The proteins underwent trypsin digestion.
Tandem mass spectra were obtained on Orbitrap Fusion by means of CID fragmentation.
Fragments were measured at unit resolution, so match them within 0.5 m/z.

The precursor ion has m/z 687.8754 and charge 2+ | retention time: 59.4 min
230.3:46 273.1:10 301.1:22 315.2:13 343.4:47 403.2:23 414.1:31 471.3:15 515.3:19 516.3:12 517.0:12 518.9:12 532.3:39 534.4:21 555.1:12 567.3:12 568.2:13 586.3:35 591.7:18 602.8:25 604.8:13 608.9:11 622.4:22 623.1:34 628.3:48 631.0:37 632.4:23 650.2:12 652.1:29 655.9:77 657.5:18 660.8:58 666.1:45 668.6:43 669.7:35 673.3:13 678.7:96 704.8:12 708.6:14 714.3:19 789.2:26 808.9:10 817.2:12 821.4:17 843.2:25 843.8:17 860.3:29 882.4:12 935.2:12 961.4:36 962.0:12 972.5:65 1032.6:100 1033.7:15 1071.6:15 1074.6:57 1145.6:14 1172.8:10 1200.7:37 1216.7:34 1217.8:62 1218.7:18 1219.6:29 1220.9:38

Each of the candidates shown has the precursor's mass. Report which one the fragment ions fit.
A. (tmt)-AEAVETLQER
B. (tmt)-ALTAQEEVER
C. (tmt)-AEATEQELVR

(tmt)-ALTAQEEVER (B).

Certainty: 0.99
Marked peaks: 403.2 y(3), 532.3 y(4), 789.2 y(6), 860.3 y(7), 961.4 y(8), 1074.6 y(9), 301.1 b(1), 414.1 b(2), 515.3 b(3), 586.3 b(4), 714.3 b(5), 972.5 b(7), 1071.6 b(8), 1200.7 b(9), 273.1 a(1), 678.7 precursor-H2O²⁺